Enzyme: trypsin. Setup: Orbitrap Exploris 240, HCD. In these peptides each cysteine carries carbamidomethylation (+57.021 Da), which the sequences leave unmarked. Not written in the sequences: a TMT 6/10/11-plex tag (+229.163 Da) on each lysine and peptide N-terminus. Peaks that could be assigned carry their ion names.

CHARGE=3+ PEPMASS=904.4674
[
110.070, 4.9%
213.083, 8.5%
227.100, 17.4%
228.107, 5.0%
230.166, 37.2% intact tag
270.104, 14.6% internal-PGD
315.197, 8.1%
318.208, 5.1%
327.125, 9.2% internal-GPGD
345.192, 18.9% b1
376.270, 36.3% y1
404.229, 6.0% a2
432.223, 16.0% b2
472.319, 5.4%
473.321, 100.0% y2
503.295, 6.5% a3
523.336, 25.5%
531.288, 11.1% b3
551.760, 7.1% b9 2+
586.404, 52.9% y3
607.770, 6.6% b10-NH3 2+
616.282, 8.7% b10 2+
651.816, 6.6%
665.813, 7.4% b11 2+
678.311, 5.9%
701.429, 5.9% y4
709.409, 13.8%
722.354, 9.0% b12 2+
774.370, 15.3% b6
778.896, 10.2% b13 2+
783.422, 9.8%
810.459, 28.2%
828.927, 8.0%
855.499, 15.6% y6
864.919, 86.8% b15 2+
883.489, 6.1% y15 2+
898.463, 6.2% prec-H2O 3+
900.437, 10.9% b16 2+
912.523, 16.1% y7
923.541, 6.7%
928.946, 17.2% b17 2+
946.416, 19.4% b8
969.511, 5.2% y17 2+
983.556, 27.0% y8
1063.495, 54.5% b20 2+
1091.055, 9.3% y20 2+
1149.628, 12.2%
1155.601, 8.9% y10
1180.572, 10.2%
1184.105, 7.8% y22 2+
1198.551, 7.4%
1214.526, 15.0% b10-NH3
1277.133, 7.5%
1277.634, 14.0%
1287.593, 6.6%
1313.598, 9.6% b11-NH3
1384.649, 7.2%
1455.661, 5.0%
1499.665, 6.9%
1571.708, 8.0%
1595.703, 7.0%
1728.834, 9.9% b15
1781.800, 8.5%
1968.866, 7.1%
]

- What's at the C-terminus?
  Lysine (K)

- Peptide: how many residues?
  The peptide is 23 residues long.

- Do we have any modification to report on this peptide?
  Nope.

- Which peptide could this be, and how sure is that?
  * DSVGGEGDREVLLGDAGPGDLPK (prob. 99%)

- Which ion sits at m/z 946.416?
  mz=946.416; ion=b8; description=the first 8 residues (DSVGGEGD), charge 1+